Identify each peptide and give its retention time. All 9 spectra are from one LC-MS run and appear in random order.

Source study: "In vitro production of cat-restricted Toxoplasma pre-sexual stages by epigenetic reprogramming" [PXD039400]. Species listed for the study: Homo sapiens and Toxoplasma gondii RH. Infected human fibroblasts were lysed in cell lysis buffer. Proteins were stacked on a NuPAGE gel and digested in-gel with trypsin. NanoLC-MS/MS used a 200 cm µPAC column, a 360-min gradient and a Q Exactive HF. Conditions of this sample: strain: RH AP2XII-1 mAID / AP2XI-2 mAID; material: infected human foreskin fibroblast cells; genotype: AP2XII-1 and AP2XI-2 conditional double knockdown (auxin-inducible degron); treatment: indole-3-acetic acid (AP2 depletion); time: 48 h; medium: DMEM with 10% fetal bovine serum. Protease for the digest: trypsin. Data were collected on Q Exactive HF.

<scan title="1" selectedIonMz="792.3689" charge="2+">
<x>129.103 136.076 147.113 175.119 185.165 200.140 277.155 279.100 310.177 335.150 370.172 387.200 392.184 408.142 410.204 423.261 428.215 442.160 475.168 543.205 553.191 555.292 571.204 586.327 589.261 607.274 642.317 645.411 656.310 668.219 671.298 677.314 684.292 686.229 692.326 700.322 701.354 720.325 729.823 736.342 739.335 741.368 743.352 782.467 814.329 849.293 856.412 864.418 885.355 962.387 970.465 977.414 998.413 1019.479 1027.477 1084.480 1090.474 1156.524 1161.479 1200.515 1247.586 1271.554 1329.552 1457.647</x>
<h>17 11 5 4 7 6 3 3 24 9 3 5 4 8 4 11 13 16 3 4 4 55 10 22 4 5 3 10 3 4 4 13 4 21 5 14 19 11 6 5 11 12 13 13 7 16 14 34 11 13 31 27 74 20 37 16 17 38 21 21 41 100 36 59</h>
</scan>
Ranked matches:
1) (+42.01)-AAKDEYYDYLYK, probability 99%
Peak assignments:
| m/z | ion |
|---|---|
| 129.103 | y1-H2O |
| 136.076 | Imm-Y |
| 147.113 | y1 |
| 200.140 | int AK |
| 277.155 | int YL |
| 279.100 | int YD |
| 310.177 | y2 |
| 392.184 | int DYL |
| 408.142 | int DEY |
| 410.204 | b4-H2O |
| 423.261 | y3 |
| 428.215 | b4 |
| 442.160 | int YYD |
| 571.204 | int DEYY |
| 586.327 | y4 |
| 692.326 | a6 |
| 700.322 | y10(2+) |
| 701.354 | y5 |
| 720.325 | b6 |
| 864.418 | y6 |
| 998.413 | b8 |
| 1027.477 | y7 |
| 1156.524 | y8 |
| 1161.479 | b9 |
| 1271.554 | y9 |
Recorded at 102.4 min

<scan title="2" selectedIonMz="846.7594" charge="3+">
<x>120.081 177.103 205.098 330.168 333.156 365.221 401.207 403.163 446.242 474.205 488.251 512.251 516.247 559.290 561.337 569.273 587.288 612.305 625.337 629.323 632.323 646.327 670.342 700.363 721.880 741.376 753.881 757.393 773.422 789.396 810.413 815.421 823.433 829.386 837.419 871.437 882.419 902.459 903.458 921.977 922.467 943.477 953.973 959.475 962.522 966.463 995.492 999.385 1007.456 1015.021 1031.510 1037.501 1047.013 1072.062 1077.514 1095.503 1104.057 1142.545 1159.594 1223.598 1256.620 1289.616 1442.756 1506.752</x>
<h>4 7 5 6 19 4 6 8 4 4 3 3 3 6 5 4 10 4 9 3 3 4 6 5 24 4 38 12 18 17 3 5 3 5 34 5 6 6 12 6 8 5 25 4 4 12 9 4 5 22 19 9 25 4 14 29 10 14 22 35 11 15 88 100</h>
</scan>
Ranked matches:
1) GFQIWTDLAPSVKEEPDLM(+15.99)FAK, probability 99%
Peak assignments:
| m/z | ion |
|---|---|
| 120.081 | Imm-F |
| 177.103 | a2 |
| 205.098 | b2 |
| 330.168 | int TDL |
| 333.156 | b3 |
| 365.221 | y3 |
| 401.207 | int TDLA |
| 403.163 | int WTD |
| 446.242 | b4 |
| 512.251 | y4 |
| 516.247 | int IWTD |
| 561.337 | y5-CH4SO |
| 612.305 | y10(2+) |
| 625.337 | y5 |
| 632.323 | b5 |
| 670.342 | int PSVKEE |
| 721.880 | y13-CH4SO(2+) |
| 753.881 | y13(2+) |
| 773.422 | y7-CH4SO |
| 789.396 | y14(2+) |
| 837.419 | y7 |
| 902.459 | y8-CH4SO |
| 903.458 | y16(2+) |
| 921.977 | y17-CH4SO(2+) |
| 943.477 | b8-H2O |
| 953.973 | y17(2+) |
| 966.463 | y8 |
| 1015.021 | y18-CH4SO(2+) |
| 1031.510 | y9-CH4SO |
| 1047.013 | y18(2+) |
| 1095.503 | y9 |
| 1159.594 | y10-CH4SO |
| 1223.598 | y10 |
| 1442.756 | y13-CH4SO |
| 1506.752 | y13 |
Recorded at 250.5 min

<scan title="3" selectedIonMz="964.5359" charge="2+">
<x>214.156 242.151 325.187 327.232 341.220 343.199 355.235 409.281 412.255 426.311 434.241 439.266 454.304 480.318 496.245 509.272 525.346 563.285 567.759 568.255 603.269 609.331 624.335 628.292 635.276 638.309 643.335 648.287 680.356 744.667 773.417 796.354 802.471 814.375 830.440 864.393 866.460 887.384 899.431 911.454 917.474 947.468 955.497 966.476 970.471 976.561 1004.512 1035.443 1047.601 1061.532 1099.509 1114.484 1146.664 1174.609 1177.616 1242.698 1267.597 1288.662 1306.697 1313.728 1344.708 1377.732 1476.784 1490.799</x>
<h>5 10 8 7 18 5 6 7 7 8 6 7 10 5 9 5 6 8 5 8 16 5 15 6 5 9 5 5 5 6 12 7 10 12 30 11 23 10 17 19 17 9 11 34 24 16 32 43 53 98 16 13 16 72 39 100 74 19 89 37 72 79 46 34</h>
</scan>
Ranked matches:
1) QITLQGLLGSSGPIEWTK, probability 90%
Peak assignments:
| m/z | ion |
|---|---|
| 214.156 | a2 |
| 242.151 | b2 |
| 325.187 | b3-H2O |
| 341.220 | int GLLG |
| 343.199 | b3 |
| 412.255 | int LQGL |
| 434.241 | y3 |
| 563.285 | y4 |
| 624.335 | b6-NH3 |
| 773.417 | y6 |
| 830.440 | y7 |
| 917.474 | y8 |
| 1004.512 | y9 |
| 1061.532 | y10 |
| 1174.609 | y11 |
| 1344.708 | y13 |
Recorded at 280.8 min

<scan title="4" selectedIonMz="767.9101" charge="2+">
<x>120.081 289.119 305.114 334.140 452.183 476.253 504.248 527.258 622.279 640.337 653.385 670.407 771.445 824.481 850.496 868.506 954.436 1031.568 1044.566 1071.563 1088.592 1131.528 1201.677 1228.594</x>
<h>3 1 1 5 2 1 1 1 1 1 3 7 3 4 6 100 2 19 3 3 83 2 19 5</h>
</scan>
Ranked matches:
1) DAFLGYPTPLWVR, probability 99%
Peak assignments:
| m/z | ion |
|---|---|
| 120.081 | Imm-F |
| 334.140 | b3 |
| 476.253 | a5 |
| 504.248 | b5 |
| 653.385 | y5-NH3 |
| 670.407 | y5 |
| 771.445 | y6 |
| 850.496 | y7-H2O |
| 868.506 | y7 |
| 1031.568 | y8 |
| 1071.563 | y9-NH3 |
| 1088.592 | y9 |
| 1201.677 | y10 |
Recorded at 239.0 min

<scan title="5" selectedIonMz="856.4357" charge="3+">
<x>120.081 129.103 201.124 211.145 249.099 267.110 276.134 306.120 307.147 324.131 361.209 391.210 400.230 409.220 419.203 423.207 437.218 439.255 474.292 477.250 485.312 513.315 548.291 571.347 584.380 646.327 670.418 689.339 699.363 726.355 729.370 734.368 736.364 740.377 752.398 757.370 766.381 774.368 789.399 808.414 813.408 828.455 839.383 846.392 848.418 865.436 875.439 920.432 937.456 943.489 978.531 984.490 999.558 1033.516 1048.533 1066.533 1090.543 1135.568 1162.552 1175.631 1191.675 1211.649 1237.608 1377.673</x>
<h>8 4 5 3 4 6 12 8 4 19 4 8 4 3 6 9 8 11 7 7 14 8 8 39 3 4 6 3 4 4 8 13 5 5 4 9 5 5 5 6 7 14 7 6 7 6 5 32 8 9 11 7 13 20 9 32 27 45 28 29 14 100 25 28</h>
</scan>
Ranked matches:
1) EHGIPLLDVTDSKELGEWAGLC(+57.02)K, probability 99%
Peak assignments:
| m/z | ion |
|---|---|
| 129.103 | y1-H2O |
| 249.099 | b2-H2O |
| 267.110 | b2 |
| 306.120 | b3-H2O |
| 307.147 | y2 |
| 324.131 | b3 |
| 409.220 | a4 |
| 419.203 | b4-H2O |
| 423.207 | y7-H2O(2+) |
| 437.218 | b4 |
| 439.255 | int PLLD |
| 477.250 | y4 |
| 548.291 | y5 |
| 689.339 | y12(2+) |
| 734.368 | y6 |
| 846.392 | y7-NH3 |
| 920.432 | y8 |
| 1033.516 | y9 |
| 1162.552 | y10 |
| 1377.673 | y12 |
Probable co-eluting peptide: FQFLYDVQVPIVDK (2+), giving b2 276.134, y3 361.209, y4 474.292, y5 571.347, y6 670.418, y10 1175.631
Recorded at 249.0 min

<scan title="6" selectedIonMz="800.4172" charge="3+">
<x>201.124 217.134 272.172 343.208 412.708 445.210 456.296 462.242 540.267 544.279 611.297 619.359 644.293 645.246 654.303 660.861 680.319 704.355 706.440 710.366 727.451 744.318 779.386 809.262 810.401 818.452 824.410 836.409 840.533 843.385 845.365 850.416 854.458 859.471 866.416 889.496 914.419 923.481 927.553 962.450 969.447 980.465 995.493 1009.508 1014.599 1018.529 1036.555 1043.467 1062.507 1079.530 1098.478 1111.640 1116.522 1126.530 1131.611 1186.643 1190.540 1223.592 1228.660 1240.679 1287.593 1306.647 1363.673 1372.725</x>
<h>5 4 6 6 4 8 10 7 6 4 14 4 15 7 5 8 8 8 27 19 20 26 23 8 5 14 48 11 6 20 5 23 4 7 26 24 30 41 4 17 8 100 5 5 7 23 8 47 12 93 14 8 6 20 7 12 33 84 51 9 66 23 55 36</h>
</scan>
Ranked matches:
1) LHM(+15.99)AAAVNVIGNLVNSC(+57.02)YLAPR, probability 99%
Peak assignments:
| m/z | ion |
|---|---|
| 272.172 | y2 |
| 343.208 | y3 |
| 412.708 | b8(2+) |
| 456.296 | y4 |
| 462.242 | b9(2+) |
| 540.267 | b5 |
| 611.297 | b6 |
| 619.359 | y5 |
| 660.861 | b13(2+) |
| 710.366 | b7 |
| 779.386 | y6 |
| 824.410 | b8 |
| 866.416 | y7 |
| 923.481 | b9 |
| 962.450 | y8-H2O |
| 980.465 | y8 |
| 1036.555 | b10 |
| 1062.507 | y9-NH3 |
| 1079.530 | y9 |
| 1306.647 | y11 |
| 1363.673 | y12 |
Recorded at 228.4 min

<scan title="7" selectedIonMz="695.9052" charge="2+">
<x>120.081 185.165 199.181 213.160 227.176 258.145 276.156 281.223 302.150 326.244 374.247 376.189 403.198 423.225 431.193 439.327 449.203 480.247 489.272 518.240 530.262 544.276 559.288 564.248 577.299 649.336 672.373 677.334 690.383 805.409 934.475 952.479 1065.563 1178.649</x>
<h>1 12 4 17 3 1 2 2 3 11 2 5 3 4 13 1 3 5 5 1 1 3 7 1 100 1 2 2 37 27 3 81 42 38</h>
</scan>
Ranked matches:
1) LVLLFDLPGFEK, probability 99%
Peak assignments:
| m/z | ion |
|---|---|
| 120.081 | Imm-F |
| 185.165 | a2 |
| 199.181 | int LL-CO |
| 213.160 | b2 |
| 227.176 | int LL |
| 258.145 | y2-H2O |
| 276.156 | y2 |
| 302.150 | int PGF |
| 326.244 | b3 |
| 374.247 | int LLF |
| 376.189 | int LFD |
| 423.225 | y3 |
| 431.193 | int PGFE |
| 439.327 | b4 |
| 480.247 | y4 |
| 489.272 | int LLFD |
| 559.288 | y5-H2O |
| 577.299 | y5 |
| 672.373 | y6-H2O |
| 690.383 | y6 |
| 805.409 | y7 |
| 934.475 | y8-H2O |
| 952.479 | y8 |
| 1065.563 | y9 |
| 1178.649 | y10 |
Recorded at 315.8 min

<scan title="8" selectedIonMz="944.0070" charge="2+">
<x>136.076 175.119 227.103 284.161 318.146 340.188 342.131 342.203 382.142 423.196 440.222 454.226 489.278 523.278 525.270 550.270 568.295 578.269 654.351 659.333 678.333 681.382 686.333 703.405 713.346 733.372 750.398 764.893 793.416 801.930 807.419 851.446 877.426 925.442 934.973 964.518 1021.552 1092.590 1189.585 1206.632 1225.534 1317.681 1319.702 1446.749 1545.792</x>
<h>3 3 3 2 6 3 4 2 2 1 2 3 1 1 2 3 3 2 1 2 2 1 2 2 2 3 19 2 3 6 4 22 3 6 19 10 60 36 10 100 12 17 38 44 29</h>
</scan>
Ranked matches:
1) LLDPEINAGLTPTVFMR, probability 99%
Peak assignments:
| m/z | ion |
|---|---|
| 175.119 | y1 |
| 227.103 | int PE |
| 340.188 | int PEI |
| 342.131 | int DPE |
| 342.203 | b3 |
| 454.226 | int PEIN |
| 525.270 | int PEINA |
| 568.295 | b5 |
| 681.382 | b6 |
| 733.372 | y6-NH3 |
| 750.398 | y6 |
| 764.893 | y14-NH3(2+) |
| 851.446 | y7 |
| 964.518 | y8 |
| 1021.552 | y9 |
| 1092.590 | y10 |
| 1206.632 | y11 |
| 1319.702 | y12 |
| 1545.792 | y14 |
Recorded at 234.1 min

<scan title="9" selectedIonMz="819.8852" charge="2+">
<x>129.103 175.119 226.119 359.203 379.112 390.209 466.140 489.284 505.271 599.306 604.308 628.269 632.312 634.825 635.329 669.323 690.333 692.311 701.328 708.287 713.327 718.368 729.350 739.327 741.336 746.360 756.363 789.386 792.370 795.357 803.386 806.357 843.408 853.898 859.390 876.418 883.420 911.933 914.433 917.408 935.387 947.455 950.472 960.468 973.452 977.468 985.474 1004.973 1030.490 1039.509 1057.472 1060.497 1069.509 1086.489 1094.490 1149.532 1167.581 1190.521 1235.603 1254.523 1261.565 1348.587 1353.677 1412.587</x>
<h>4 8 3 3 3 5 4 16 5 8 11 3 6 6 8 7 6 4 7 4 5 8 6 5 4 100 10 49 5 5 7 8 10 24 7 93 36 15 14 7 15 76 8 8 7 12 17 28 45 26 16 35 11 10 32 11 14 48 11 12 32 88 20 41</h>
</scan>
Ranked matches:
1) IISAC(+57.02)M(+15.99)ASGQDVNTR, probability 99%
Peak assignments:
| m/z | ion |
|---|---|
| 175.119 | y1 |
| 379.112 | int AC(+57.02)M(+15.99) |
| 390.209 | y3 |
| 466.140 | int SAC(+57.02)M(+15.99) |
| 604.308 | y5 |
| 692.311 | b6 |
| 789.386 | y7 |
| 843.408 | b9-CH4SO |
| 859.390 | y8-NH3 |
| 876.418 | y8 |
| 947.455 | y9 |
| 1030.490 | y10-CH4SO |
| 1086.489 | b11-CH4SO |
| 1094.490 | y10 |
| 1190.521 | y11-CH4SO |
| 1254.523 | y11 |
| 1261.565 | y12-CH4SO |
| 1348.587 | y13-CH4SO |
| 1412.587 | y13 |
Recorded at 48.9 min